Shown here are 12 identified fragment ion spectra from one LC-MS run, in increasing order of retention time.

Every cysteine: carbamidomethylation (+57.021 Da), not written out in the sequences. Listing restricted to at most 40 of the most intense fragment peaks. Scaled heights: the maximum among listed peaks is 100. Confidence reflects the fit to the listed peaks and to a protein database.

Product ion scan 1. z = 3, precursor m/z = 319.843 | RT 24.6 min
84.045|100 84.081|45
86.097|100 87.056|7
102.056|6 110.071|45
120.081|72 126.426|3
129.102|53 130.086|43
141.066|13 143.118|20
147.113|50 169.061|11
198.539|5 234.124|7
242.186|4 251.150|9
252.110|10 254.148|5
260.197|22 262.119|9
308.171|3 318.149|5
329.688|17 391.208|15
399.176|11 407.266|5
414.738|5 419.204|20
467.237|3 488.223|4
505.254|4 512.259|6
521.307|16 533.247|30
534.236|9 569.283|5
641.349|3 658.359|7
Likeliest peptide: EGLHNFLK
Estimated confidence: 0.99
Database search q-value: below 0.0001; Organism: Sordaria macrospora; Order taken from the database: G2-L3
Assignments:
m/z 147.113: y_1
m/z 260.197: y_2
m/z 407.266: y_3
m/z 521.307: y_4
m/z 658.359: y_5
m/z 329.688: y_5^2
m/z 414.738: y_7^2
m/z 129.102: y_1-18
m/z 130.086: y_1-17
m/z 242.186: y_2-18
m/z 641.349: y_5-17
m/z 169.061: b_2-18
m/z 419.204: b_4-18
m/z 533.247: b_5-18
m/z 534.236: b_5-17
m/z 102.056: a_1
m/z 234.124: internal NF-28
m/z 251.150: internal LH
m/z 252.110: internal HN
m/z 262.119: internal NF
m/z 308.171: internal GLH
m/z 399.176: internal HNF
m/z 512.259: internal LHNF
m/z 84.045: E-18 immonium
m/z 84.081: K-17 immonium
m/z 86.097: L/I immonium
m/z 87.056: N immonium
m/z 110.071: H immonium
m/z 120.081: F immonium

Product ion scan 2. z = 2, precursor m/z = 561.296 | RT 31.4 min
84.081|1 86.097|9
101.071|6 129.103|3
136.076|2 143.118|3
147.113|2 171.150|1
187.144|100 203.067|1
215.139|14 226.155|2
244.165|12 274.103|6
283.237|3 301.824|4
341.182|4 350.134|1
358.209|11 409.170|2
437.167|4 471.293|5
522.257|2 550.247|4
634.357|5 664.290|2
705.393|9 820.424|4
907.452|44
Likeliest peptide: TISDAYLNPK
Estimated confidence: 0.99
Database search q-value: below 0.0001; Organism: Sordaria macrospora; Order taken from the database: T1-I2
Assignments:
m/z 147.113: y_1
m/z 244.165: y_2
m/z 358.209: y_3
m/z 471.293: y_4
m/z 634.357: y_5
m/z 705.393: y_6
m/z 820.424: y_7
m/z 907.452: y_8
m/z 215.139: b_2
m/z 129.103: y_1-18
m/z 226.155: y_2-18
m/z 341.182: y_3-17
m/z 187.144: a_2
m/z 203.067: internal SD
m/z 274.103: internal SDA
m/z 350.134: internal DAY
m/z 437.167: internal SDAY
m/z 84.081: K-17 immonium
m/z 86.097: L/I immonium
m/z 136.076: Y immonium

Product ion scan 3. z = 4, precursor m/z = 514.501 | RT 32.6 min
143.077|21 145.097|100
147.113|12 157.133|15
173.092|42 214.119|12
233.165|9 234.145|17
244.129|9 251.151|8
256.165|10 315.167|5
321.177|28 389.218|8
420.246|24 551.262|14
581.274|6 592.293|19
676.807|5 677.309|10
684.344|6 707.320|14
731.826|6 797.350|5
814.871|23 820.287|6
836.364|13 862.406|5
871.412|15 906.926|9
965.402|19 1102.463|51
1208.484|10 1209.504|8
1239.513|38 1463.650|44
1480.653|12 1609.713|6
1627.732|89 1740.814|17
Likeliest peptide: TAAALFQLHHEEDGDVSSK
Estimated confidence: 0.99
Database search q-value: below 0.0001; Organism: Sordaria macrospora; Order taken from the database: T1-A2, G14-D15
Assignments:
m/z 147.113: y_1
m/z 234.145: y_2
m/z 321.177: y_3
m/z 420.246: y_4
m/z 592.293: y_6
m/z 707.320: y_7
m/z 836.364: y_8
m/z 965.402: y_9
m/z 1102.463: y_10
m/z 1239.513: y_11
m/z 676.807: y_12^2
m/z 1480.653: y_13
m/z 1627.732: y_14
m/z 1740.814: y_15
m/z 173.092: b_2
m/z 244.129: b_3
m/z 315.167: b_4
m/z 1463.650: y_13-17
m/z 731.826: y_13-18^2
m/z 1609.713: y_14-18
m/z 862.406: y_15-17^2
m/z 145.097: a_2
m/z 214.119: internal AAA
m/z 251.151: internal LH
m/z 256.165: internal AAL
m/z 389.218: internal LFQ

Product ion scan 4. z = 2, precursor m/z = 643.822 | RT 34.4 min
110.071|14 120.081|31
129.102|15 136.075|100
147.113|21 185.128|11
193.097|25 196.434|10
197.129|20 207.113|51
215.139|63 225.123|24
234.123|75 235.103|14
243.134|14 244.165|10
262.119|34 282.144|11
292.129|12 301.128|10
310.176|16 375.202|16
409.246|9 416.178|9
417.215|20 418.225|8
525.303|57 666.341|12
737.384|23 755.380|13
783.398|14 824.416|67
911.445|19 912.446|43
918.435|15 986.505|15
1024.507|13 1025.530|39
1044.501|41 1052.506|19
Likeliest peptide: ELGYSAEQVYK
Estimated confidence: 0.90
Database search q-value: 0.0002; Organism: Sordaria macrospora; Order taken from the database: E1-L2, G3-Y4, E7-Q8
Assignments:
m/z 147.113: y_1
m/z 310.176: y_2
m/z 409.246: y_3
m/z 666.341: y_5
m/z 737.384: y_6
m/z 824.416: y_7
m/z 1044.501: y_9
m/z 243.134: b_2
m/z 129.102: y_1-18
m/z 225.123: b_2-18
m/z 282.144: b_3-18
m/z 215.139: a_2
m/z 416.178: internal SAEQ
m/z 136.075: Y immonium

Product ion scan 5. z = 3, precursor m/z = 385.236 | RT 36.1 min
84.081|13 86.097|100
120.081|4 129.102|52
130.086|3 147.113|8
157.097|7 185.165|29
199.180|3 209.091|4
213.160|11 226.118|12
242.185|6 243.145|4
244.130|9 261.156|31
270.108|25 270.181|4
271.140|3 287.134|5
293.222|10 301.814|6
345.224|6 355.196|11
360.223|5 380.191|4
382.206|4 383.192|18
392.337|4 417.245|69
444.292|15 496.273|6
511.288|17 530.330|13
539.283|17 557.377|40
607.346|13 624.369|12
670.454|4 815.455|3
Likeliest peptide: LKPGDLIGVNK
Estimated confidence: 0.99
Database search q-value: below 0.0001; Organism: Sordaria macrospora; Order taken from the database: L1-K2, G4-D5
Assignments:
m/z 147.113: y_1
m/z 261.156: y_2
m/z 360.223: y_3
m/z 417.245: y_4
m/z 530.330: y_5
m/z 815.455: y_8
m/z 242.185: b_2
m/z 511.288: b_5
m/z 624.369: b_6
m/z 129.102: y_1-18
m/z 130.086: y_1-17
m/z 243.145: y_2-18
m/z 244.130: y_2-17
m/z 607.346: b_6-17
m/z 157.097: internal GV
m/z 270.108: internal PGD
m/z 270.181: internal IGV
m/z 271.140: internal GVN
m/z 383.192: internal PGDL
m/z 496.273: internal PGDLI
m/z 84.081: K-17 immonium
m/z 86.097: L/I immonium

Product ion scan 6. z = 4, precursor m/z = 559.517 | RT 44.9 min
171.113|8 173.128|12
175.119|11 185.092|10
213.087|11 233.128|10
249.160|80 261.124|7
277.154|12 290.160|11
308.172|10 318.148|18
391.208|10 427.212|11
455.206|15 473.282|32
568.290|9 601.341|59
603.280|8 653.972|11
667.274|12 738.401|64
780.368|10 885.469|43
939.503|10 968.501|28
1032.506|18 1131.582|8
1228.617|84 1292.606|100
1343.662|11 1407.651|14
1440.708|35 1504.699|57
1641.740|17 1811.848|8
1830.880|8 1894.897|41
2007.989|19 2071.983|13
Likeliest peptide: YLM[+15.9949]GLHPDPYM[+15.9949]FHQANLR
Estimated confidence: 0.99
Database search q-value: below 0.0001; Organism: Sordaria macrospora; Order taken from the database: G4-H6, D8-Y10, A15-L17
Assignments:
m/z 175.119: y_1
m/z 473.282: y_4
m/z 601.341: y_5
m/z 738.401: y_6
m/z 885.469: y_7
m/z 1032.506: y_8
m/z 1407.651: y_11
m/z 1504.699: y_12
m/z 1811.848: y_15
m/z 2071.983: y_17
m/z 277.154: b_2
m/z 968.501: y_8-64
m/z 1228.617: y_10-64
m/z 1440.708: y_12-64
m/z 1894.897: y_16-64
m/z 2007.989: y_17-64
m/z 249.160: a_2
m/z 171.113: internal GL
m/z 185.092: internal PD-28
m/z 213.087: internal PD
m/z 261.124: internal LM[+15.9949]
m/z 308.172: internal GLH
m/z 318.148: internal LM[+15.9949]G
m/z 455.206: internal M[+15.9949]GLH

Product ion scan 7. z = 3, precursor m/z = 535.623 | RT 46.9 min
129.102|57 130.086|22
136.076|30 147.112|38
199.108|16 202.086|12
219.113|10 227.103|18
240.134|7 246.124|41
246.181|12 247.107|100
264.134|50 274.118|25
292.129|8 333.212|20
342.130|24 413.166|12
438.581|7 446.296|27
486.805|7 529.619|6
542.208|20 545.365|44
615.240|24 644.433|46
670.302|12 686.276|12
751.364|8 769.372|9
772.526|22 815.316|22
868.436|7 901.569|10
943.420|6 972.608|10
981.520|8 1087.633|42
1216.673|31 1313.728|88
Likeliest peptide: QYPEDAEKVVLSVK
Estimated confidence: 0.99
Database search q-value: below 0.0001; Order taken from the database: Q1-Y2
Assignments:
m/z 147.112: y_1
m/z 246.181: y_2
m/z 333.212: y_3
m/z 446.296: y_4
m/z 545.365: y_5
m/z 644.433: y_6
m/z 772.526: y_7
m/z 901.569: y_8
m/z 972.608: y_9
m/z 486.805: y_9^2
m/z 1087.633: y_10
m/z 1216.673: y_11
m/z 1313.728: y_12
m/z 438.581: y_12^3
m/z 292.129: b_2
m/z 129.102: y_1-18
m/z 130.086: y_1-17
m/z 274.118: b_2-18
m/z 615.240: b_5-18
m/z 686.276: b_6-18
m/z 815.316: b_7-18
m/z 943.420: b_8-18
m/z 264.134: a_2
m/z 529.619: prec-18^3
m/z 199.108: internal PE-28
m/z 227.103: internal PE
m/z 342.130: internal PED
m/z 413.166: internal PEDA
m/z 542.208: internal PEDAE
m/z 670.302: internal PEDAEK
m/z 136.076: Y immonium

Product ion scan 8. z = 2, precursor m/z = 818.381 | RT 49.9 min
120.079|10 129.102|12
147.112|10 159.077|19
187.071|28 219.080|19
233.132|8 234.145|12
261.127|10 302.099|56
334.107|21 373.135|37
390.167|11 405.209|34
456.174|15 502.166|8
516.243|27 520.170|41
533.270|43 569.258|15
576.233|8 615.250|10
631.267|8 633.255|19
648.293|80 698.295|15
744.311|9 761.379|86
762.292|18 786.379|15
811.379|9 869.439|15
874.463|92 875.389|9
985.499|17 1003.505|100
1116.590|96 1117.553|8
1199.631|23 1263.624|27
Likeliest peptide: DADAM[+15.9949]LEIIDQGNSK
Estimated confidence: 0.99
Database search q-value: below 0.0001; Organism: Sordaria macrospora; Order taken from the database: D1-A2, G12-N13
Assignments:
m/z 147.112: y_1
m/z 234.145: y_2
m/z 405.209: y_4
m/z 533.270: y_5
m/z 648.293: y_6
m/z 761.379: y_7
m/z 874.463: y_8
m/z 1003.505: y_9
m/z 1116.590: y_10
m/z 1263.624: y_11
m/z 187.071: b_2
m/z 302.099: b_3
m/z 373.135: b_4
m/z 520.170: b_5
m/z 633.255: b_6
m/z 762.292: b_7
m/z 875.389: b_8
m/z 129.102: y_1-18
m/z 516.243: y_5-17
m/z 631.267: y_6-17
m/z 985.499: y_9-18
m/z 1199.631: y_11-64
m/z 456.174: b_5-64
m/z 569.258: b_6-64
m/z 615.250: b_6-18
m/z 698.295: b_7-64
m/z 811.379: b_8-64
m/z 159.077: a_2
m/z 786.379: prec-64^2
m/z 219.080: internal AM[+15.9949]
m/z 233.132: internal M[+15.9949]L-28
m/z 261.127: internal M[+15.9949]L
m/z 334.107: internal DAM[+15.9949]
m/z 390.167: internal M[+15.9949]LE

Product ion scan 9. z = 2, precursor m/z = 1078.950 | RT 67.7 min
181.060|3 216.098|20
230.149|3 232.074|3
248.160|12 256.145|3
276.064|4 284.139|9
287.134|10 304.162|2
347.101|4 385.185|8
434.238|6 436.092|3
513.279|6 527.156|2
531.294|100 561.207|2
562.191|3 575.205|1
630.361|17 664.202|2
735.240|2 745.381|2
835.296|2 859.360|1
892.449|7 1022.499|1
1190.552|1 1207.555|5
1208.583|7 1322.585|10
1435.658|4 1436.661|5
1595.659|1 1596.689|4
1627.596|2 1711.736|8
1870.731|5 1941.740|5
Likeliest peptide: SQACDCLDEGEFDVPWTK
Estimated confidence: 0.99
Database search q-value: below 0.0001; Organism: Sordaria macrospora; Order taken from the database: S1-Q2, C4-D5, E9-E11, T17-K18
Assignments:
m/z 248.160: y_2
m/z 434.238: y_3
m/z 531.294: y_4
m/z 630.361: y_5
m/z 745.381: y_6
m/z 892.449: y_7
m/z 1207.555: y_10
m/z 1322.585: y_11
m/z 1435.658: y_12
m/z 1870.731: y_15
m/z 216.098: b_2
m/z 287.134: b_3
m/z 562.191: b_5
m/z 835.296: b_7
m/z 230.149: y_2-18
m/z 513.279: y_4-18
m/z 1190.552: y_10-17
m/z 232.074: internal AC
m/z 256.145: internal PW-28
m/z 276.064: internal CD
m/z 284.139: internal PW
m/z 347.101: internal ACD
m/z 385.185: internal PWT
m/z 436.092: internal CDC
m/z 1436.661: y_12 isotope

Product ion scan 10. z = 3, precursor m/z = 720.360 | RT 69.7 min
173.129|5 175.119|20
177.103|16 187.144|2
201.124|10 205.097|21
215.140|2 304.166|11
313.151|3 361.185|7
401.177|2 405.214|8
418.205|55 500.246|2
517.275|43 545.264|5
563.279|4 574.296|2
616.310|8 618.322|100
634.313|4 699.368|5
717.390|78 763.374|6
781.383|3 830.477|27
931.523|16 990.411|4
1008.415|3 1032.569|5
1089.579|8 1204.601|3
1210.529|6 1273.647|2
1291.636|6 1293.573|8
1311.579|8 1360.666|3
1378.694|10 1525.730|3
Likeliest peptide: GFVTGTAFSSDGTTLVTVGADR
Estimated confidence: 0.99
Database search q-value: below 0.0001; Organism: Sordaria macrospora; Order taken from the database: G1-F2, G5-T6, A20-D21
Assignments:
m/z 175.119: y_1
m/z 361.185: y_3
m/z 418.205: y_4
m/z 517.275: y_5
m/z 618.322: y_6
m/z 717.390: y_7
m/z 830.477: y_8
m/z 931.523: y_9
m/z 1032.569: y_10
m/z 1089.579: y_11
m/z 1204.601: y_12
m/z 1291.636: y_13
m/z 1378.694: y_14
m/z 1525.730: y_15
m/z 763.374: y_15^2
m/z 205.097: b_2
m/z 304.166: b_3
m/z 405.214: b_4
m/z 563.279: b_6
m/z 634.313: b_7
m/z 781.383: b_8
m/z 401.177: y_4-17
m/z 500.246: y_5-17
m/z 699.368: y_7-18
m/z 1273.647: y_13-18
m/z 1360.666: y_14-18
m/z 545.264: b_6-18
m/z 616.310: b_7-18
m/z 1210.529: b_13-18
m/z 1311.579: b_14-18
m/z 177.103: a_2
m/z 173.129: internal VT-28
m/z 187.144: internal TL-28
m/z 201.124: internal VT
m/z 215.140: internal TL

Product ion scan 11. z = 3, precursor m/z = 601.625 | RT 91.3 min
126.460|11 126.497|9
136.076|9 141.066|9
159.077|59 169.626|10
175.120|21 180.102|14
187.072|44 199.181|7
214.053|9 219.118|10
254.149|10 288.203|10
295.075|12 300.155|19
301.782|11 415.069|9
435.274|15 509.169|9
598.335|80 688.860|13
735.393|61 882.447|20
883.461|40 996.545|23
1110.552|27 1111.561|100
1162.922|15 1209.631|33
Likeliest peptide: DALM[+15.9949]M[+15.9949]VDLFHYFIR
Estimated confidence: 0.99
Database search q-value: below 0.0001; Organism: Sordaria macrospora; Order taken from the database: D1-A2, D7-L8
Assignments:
m/z 175.120: y_1
m/z 288.203: y_2
m/z 435.274: y_3
m/z 598.335: y_4
m/z 735.393: y_5
m/z 882.447: y_6
m/z 1110.552: y_8
m/z 1209.631: y_9
m/z 187.072: b_2
m/z 300.155: b_3
m/z 159.077: a_2
m/z 295.075: internal M[+15.9949]M[+15.9949]
m/z 136.076: Y immonium

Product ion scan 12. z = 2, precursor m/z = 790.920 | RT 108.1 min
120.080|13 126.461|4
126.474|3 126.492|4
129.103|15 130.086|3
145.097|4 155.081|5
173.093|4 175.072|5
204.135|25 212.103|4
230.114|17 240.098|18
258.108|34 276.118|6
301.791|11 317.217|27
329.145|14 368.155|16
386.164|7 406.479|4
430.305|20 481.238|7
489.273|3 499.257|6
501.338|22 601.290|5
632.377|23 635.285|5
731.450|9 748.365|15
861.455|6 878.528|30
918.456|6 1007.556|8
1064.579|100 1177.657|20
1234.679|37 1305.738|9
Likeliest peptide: SSTAGLGEFVMALLGK
Estimated confidence: 0.99
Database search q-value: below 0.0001; Organism: Sordaria macrospora; Order taken from the database: G15-K16
Assignments:
m/z 204.135: y_2
m/z 317.217: y_3
m/z 430.305: y_4
m/z 501.338: y_5
m/z 632.377: y_6
m/z 731.450: y_7
m/z 878.528: y_8
m/z 1007.556: y_9
m/z 1064.579: y_10
m/z 1177.657: y_11
m/z 1234.679: y_12
m/z 1305.738: y_13
m/z 175.072: b_2
m/z 276.118: b_3
m/z 129.103: y_1-18
m/z 130.086: y_1-17
m/z 258.108: b_3-18
m/z 329.145: b_4-18
m/z 386.164: b_5-18
m/z 499.257: b_6-18
m/z 145.097: internal TA-28
m/z 155.081: internal TA-18
m/z 173.093: internal TA
m/z 212.103: internal TAG-18
m/z 230.114: internal TAG
m/z 120.080: F immonium

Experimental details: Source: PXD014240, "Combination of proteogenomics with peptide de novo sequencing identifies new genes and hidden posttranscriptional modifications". Taxon: Sordaria macrospora. Sample conditions: strain: R19027 (wild type); genotype: wild type; genome: PRJNA391581; material: mycelium; time: 7 days; medium: BMM liquid medium; method: trypsin digestion, pH 8. Digestion protease: trypsin.